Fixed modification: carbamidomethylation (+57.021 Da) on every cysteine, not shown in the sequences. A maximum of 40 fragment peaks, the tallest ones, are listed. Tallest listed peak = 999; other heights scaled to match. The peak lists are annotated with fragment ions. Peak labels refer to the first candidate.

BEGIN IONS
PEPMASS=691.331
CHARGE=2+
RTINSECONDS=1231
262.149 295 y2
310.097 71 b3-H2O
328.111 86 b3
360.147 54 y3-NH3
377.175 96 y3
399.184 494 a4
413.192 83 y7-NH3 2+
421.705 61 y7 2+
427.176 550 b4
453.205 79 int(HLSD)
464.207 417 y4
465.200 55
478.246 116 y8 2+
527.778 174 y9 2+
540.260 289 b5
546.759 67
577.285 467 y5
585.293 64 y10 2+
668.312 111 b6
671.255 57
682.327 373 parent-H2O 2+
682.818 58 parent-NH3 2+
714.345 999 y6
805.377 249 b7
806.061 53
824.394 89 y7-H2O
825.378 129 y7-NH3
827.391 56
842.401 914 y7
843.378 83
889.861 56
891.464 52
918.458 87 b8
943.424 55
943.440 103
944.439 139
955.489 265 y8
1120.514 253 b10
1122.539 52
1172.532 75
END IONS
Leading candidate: (pyro)-ETDVLQHLSDSR (confidence 0.75)

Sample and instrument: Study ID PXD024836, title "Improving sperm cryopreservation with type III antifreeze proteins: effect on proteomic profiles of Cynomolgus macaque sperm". Recorded for this sample: organism: Macaca fascicularis; material: sperm. Enzymatic digestion was performed using trypsin. Mass spectrometer: timsTOF Pro.